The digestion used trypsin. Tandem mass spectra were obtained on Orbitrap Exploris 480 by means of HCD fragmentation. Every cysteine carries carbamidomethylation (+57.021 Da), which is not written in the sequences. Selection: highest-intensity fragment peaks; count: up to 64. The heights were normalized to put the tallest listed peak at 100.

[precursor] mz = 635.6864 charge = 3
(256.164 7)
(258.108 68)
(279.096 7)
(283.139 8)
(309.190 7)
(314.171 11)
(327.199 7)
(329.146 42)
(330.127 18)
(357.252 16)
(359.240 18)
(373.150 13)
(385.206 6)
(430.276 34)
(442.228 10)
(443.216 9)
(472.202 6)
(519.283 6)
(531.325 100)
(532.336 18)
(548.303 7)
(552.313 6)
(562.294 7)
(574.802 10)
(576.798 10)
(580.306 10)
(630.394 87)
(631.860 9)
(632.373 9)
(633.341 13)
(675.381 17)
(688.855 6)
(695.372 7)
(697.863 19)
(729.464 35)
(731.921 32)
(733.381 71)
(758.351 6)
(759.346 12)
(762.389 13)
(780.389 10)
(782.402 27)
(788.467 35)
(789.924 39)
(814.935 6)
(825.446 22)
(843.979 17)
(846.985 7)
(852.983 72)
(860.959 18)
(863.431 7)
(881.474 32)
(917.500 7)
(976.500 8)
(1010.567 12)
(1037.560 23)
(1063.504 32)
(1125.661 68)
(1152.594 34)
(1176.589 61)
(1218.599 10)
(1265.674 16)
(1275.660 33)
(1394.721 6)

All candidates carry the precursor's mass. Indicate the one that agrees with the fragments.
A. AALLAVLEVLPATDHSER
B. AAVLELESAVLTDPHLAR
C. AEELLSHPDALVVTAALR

The answer is AEELLSHPDALVVTAALR, option C.

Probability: 0.99
Matched peaks:
- 359.240: y3
- 430.276: y4
- 531.325: y5
- 630.394: y6
- 729.464: y7
- 1125.661: y11
- 631.860: y12++
- 675.381: y13++
- 731.921: y14++
- 788.467: y15++
- 852.983: y16++
- 917.500: y17++
- 330.127: b3
- 443.216: b4
- 780.389: b7
- 1063.504: b10
- 1176.589: b11
- 1275.660: b12
- 843.979: y16-H2O++
- 256.164: int(AAL)
Probable co-eluting peptide: DAAAIAEIDGVVSFGKDTK, 3+, precursor 636.33. Ions: b3 258.108, b4 329.146, b5 442.228, y5 548.303, y6 695.372, y7 782.402, y8 881.474, y10 1037.560, y11 1152.594, y12 1265.674, y13 1394.721